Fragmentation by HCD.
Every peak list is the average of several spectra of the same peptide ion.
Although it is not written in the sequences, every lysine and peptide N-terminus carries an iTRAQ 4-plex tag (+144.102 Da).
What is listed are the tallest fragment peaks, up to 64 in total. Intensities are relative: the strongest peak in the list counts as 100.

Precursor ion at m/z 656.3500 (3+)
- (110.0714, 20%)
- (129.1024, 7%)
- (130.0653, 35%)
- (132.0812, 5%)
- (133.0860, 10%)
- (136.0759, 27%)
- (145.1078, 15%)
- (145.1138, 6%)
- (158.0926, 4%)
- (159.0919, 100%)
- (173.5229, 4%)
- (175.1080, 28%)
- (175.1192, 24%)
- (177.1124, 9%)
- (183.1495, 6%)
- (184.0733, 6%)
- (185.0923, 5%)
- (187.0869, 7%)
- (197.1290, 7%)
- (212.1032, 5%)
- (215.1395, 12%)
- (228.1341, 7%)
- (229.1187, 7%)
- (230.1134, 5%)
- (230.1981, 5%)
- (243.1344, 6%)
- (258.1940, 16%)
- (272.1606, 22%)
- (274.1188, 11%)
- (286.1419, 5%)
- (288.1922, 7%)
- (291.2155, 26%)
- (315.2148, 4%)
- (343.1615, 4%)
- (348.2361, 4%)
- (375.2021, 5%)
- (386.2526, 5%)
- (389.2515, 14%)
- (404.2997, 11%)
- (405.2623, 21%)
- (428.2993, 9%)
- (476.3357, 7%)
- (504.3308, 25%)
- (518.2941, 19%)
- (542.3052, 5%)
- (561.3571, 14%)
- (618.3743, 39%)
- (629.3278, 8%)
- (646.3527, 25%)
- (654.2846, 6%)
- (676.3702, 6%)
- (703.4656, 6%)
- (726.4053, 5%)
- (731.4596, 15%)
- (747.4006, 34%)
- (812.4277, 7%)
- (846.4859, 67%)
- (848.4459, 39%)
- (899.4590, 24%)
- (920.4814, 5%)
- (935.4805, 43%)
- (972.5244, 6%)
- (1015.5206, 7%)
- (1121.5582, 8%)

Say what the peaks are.
175.1192 y(1)+, 389.2515 y(3)+, 518.2941 y(4)+, 646.3527 y(5)+, 747.4006 y(6)+, 848.4459 y(7)+, 935.4805 y(8)+, 1121.5582 y(9)+, 258.1940 b(1)+, 405.2623 b(2)+, 504.3308 b(3)+, 561.3571 b(4)+, 618.3743 b(5)+, 731.4596 b(6)+, 846.4859 b(7)+, 158.0926 y(1)-NH3+, 629.3278 y(5)-NH3+, 230.1981 a(1)+, 476.3357 a(3)+, 703.4656 a(6)+, 197.1290 TL-H2O internal, 212.1032 TQ-H2O internal, 215.1395 TL internal, 228.1341 GGL internal, 229.1187 LD internal, 230.1134 TQ internal, 274.1188 WS internal, 286.1419 GLD internal, 343.1615 GGLD internal, 159.0919 Imm-W, 145.1078 whole tag

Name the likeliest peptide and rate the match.
LFVGGLDWSTTQETLR (confidence 99%)